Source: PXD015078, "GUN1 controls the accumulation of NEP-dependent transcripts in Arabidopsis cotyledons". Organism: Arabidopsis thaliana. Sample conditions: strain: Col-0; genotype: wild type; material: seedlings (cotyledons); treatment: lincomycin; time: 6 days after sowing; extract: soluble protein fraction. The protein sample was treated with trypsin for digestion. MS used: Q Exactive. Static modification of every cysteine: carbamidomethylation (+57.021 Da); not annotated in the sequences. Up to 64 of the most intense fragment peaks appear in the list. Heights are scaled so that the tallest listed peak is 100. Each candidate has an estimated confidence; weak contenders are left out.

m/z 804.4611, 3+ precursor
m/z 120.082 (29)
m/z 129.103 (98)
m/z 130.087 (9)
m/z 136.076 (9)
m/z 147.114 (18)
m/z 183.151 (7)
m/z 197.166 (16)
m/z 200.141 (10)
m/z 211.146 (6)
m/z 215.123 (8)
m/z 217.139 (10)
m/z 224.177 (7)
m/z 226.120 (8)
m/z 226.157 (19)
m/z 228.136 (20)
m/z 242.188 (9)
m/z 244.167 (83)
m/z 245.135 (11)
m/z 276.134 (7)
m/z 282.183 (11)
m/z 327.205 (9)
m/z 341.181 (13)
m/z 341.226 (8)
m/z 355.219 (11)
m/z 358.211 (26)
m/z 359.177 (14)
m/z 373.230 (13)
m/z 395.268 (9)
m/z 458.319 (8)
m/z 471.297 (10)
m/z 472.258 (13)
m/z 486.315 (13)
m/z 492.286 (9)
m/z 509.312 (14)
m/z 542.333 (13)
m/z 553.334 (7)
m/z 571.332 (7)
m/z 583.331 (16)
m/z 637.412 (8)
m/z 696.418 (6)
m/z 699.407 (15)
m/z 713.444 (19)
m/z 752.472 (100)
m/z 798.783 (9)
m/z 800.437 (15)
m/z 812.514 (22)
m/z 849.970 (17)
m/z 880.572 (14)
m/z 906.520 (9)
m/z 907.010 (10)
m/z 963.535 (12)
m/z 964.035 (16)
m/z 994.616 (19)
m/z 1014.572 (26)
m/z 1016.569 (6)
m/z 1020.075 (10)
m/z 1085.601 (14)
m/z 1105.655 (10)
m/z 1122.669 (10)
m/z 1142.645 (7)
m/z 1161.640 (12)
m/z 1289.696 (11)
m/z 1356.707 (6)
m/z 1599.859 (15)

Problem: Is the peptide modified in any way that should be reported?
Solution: No modification to report.

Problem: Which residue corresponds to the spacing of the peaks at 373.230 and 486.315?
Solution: gap=113.085; residue=leucine or isoleucine (L/I); residue mass=113.084

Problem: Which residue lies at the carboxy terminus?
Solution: Lysine (K)

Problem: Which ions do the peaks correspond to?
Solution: 147.114 -> y1 | 244.167 -> y2 | 358.211 -> y3 | 471.297 -> y4 | 542.333 -> y5 | 752.472 -> y7 | 880.572 -> y8 | 994.616 -> y9 | 1122.669 -> y10 | 699.407 -> y12++ | 1599.859 -> y14 | 800.437 -> y14++ | 849.970 -> y15++ | 906.520 -> y16++ | 963.535 -> y17++ | 1020.075 -> y18++ | 1085.601 -> y19++ | 242.188 -> b2 | 373.230 -> b3 | 486.315 -> b4 | 713.444 -> b6 | 812.514 -> b7 | 1014.572 -> b9 | 1161.640 -> b10 | 1289.696 -> b11 | 129.103 -> y1-H2O | 130.087 -> y1-NH3 | 226.157 -> y2-H2O | 341.181 -> y3-NH3 | 1105.655 -> y10-NH3 | 553.334 -> y10-NH3++ | 224.177 -> b2-H2O | 355.219 -> b3-H2O | 583.331 -> b5-NH3 | 696.418 -> b6-NH3 | 458.319 -> a4 | 798.783 -> prec-NH3+++ | 183.151 -> int. PL-CO | 200.141 -> int. LN-CO | 211.146 -> int. PL | 217.139 -> int. LM-CO | 228.136 -> int. LN | 245.135 -> int. LM | 276.134 -> int. FQ | 282.183 -> int. PLA | 327.205 -> int. NLV | 359.177 -> int. MLN | 395.268 -> int. PLAL | 509.312 -> int. PLALN | 120.082 -> imm. F | 964.035 -> y17++ isotope

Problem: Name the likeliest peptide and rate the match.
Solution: KLMLNLVSDFQQNKPLALNPK, probability 99%

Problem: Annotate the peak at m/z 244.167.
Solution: The ion at m/z 244.167 is y2, corresponding to the last 2 residues (PK), charge 1+.